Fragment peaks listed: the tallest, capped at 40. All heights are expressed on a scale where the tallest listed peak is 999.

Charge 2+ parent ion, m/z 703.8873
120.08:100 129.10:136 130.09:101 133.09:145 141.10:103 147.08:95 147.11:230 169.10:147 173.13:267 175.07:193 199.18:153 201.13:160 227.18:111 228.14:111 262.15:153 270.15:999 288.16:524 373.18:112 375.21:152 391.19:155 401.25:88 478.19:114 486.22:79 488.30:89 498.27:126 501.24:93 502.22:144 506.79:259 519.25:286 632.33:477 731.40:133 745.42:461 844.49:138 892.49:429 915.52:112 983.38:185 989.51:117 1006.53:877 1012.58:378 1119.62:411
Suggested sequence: SSLLNFLLQEDK
Estimated probability: 0.99
Mods: none | Matched intensity: 79% | Protein: tRNA modification GTPase MnmE (mnmE, A0A5F0MXY8) | Location: 241-252 | Precursor neutral mass: 1405.760 Da | Stretches of unproven order: none
Assignments: 120.08 -> imm. F, 129.10 -> y1-H2O, 130.09 -> y1-NH3, 147.08 -> a2, 147.11 -> y1, 173.13 -> internal SL-CO, 175.07 -> b2, 199.18 -> internal LL-CO, 201.13 -> internal SL, 227.18 -> internal LL, 228.14 -> internal LN, 262.15 -> y2, 270.15 -> b3-H2O, 288.16 -> b3, 375.21 -> internal LNF, 391.19 -> y3, 401.25 -> b4, 486.22 -> internal LQED, 498.27 -> b5-NH3, 501.24 -> y4-H2O, 502.22 -> y4-NH3, 519.25 -> y4, 632.33 -> y5, 745.42 -> y6, 892.49 -> y7, 989.51 -> y8-NH3, 1006.53 -> y8, 1119.62 -> y9

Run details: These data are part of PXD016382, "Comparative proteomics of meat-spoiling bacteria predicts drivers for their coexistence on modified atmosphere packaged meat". Recorded for this sample: material: bacterial cells; medium: meat simulation medium; time: exponential growth phase. Proteins were proteolysed with trypsin. Instrument: Q Exactive HF-X; fragmentation: HCD.